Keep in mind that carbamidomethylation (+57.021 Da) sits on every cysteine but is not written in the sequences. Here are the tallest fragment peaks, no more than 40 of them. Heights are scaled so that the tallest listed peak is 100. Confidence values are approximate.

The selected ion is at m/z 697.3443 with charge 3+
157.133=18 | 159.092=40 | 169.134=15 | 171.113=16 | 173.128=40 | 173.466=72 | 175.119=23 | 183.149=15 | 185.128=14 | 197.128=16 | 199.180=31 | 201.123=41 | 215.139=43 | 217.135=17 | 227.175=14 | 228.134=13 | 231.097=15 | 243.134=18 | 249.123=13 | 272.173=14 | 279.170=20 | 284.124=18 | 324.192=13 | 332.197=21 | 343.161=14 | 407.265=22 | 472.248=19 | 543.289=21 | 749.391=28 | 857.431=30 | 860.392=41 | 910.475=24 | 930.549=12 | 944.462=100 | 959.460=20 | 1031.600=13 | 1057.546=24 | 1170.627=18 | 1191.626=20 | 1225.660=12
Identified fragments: 175.119 is y1 +R, 272.173 is y2 +P, 472.248 is y4 +EA, 543.289 is y5 +A, 860.392 is y8 +GEM, 959.460 is y9 +V, 185.128 is b2 +AI, 332.197 is b3 +F, 157.133 is a2, 159.092 is W immonium
Assignment: AIFMPNGTWIVGEMAEAPR - 90%
Theoretical neutral mass: 2089.0125 Da
Precursor error: -0.7 ppm
Matched intensity: 24%
Cleavages seen: 8 of 18
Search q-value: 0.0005
Measured neutral mass: 2089.011 Da

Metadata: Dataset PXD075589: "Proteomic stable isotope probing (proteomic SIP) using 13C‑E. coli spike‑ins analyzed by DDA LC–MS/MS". Conditions of this sample: organism: mouse gut microbiome with Escherichia coli spike-in; material: feces peptides spiked with E. coli peptides; treatment: 13C-labeled E. coli peptide spike-in; dose: 2 atom% 13C. The protease used was trypsin. MS instrument: Orbitrap Fusion | fragmentation: HCD.